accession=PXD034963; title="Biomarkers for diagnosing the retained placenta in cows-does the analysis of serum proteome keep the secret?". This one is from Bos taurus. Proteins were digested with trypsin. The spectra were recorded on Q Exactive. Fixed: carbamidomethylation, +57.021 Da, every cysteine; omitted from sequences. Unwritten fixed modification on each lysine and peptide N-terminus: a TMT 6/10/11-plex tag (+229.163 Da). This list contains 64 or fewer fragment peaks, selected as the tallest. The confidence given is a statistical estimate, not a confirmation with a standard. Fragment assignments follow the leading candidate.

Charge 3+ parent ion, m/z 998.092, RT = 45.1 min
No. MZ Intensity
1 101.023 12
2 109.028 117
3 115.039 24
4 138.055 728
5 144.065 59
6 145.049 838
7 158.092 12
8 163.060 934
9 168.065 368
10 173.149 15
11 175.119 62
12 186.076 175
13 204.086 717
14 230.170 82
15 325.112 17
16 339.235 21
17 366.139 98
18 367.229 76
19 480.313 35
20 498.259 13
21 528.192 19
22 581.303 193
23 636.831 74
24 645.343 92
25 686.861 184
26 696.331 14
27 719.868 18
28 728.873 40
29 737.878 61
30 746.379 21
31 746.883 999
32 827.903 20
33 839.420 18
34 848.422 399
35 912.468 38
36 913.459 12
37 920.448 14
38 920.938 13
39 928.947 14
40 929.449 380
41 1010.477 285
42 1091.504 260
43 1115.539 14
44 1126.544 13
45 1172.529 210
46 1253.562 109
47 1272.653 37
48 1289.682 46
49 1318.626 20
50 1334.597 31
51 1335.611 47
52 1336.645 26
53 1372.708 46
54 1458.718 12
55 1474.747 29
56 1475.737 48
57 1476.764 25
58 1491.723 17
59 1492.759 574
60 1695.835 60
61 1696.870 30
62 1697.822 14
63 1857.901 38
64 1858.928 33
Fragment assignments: {"138.06": "HexNAc fragment oxonium", "144.07": "HexNAc fragment oxonium", "158.09": "y1-NH3", "168.07": "HexNAc-2H2O oxonium", "175.12": "y1", "186.08": "HexNAc-H2O oxonium", "204.09": "HexNAc oxonium", "230.17": "tag ion", "339.24": "a1", "366.14": "HexHexNAc oxonium", "367.23": "b1", "480.31": "b2", "498.26": "Y1^3+", "528.19": "Hex2HexNAc oxonium", "581.30": "y5", "645.34": "Y0^2+", "696.33": "y6", "746.88": "Y1^2+", "848.42": "Y2^2+", "929.45": "Y3^2+", "1010.48": "Y4^2+", "1091.50": "Y5^2+", "1289.68": "Y0", "1492.76": "Y1", "1695.84": "Y2", "1857.90": "Y3"}
Top hit: HLN[Glycan:HexNAc2Hex8]DTFSAR
Confidence: fairly confident
Explained intensity: 64%
Neutral mass: 2991.254 Da